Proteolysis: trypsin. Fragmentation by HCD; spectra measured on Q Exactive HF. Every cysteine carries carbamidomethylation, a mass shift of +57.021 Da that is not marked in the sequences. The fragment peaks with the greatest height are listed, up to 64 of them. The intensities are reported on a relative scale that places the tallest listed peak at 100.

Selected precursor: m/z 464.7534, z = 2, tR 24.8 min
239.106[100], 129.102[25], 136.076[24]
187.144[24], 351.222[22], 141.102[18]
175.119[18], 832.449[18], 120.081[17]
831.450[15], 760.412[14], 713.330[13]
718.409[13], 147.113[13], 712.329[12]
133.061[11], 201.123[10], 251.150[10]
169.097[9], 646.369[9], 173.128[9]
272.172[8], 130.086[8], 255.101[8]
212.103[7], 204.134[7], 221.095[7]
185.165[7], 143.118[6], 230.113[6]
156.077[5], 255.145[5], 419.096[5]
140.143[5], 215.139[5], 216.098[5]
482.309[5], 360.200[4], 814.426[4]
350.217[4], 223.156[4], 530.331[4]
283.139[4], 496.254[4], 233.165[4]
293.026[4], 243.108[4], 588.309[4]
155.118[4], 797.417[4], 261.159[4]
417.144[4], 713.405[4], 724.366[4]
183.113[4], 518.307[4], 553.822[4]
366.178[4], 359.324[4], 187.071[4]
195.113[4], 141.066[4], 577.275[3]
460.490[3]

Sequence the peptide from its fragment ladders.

The precursor at m/z 464.7534 with charge 2+ has a neutral mass of 927.492 Da.

Series: y; read from: C-terminus; start: water plus a proton (19.018):
y1 175.119: +156.101 = R
y2 272.172: +97.053 = P
y4 518.307: +246.135 = tentatively F + V, order unknown
y5 646.369: +128.062 = Q
y6 760.412: +114.043 = N
y7 831.450: +71.038 = A
Beyond the last y ion, up to the whole peptide (MH+): 97.05 = P

From the N-terminus, the b series, with one proton (1.007) as its origin:
b2 169.097: +168.090 = tentatively A + P, order unknown
b3 283.139: +114.042 = N

Putting the steps together: PANQ<246.135>PR. This is not a full sequence.

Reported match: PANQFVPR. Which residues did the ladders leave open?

Gap 246.135 -> FV (246.137)
Total: 927.493 Da calculated, 927.492 Da from the precursor.

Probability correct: 99%
Peak identities:
120.081 → Imm-F
141.102 → a(2)
169.097 → b(2)
175.119 → y(1)
255.145 → a(3)
272.172 → y(2)
283.139 → b(3)
518.307 → y(4)
646.369 → y(5)
760.412 → y(6)
814.426 → y(7)-NH3
831.450 → y(7)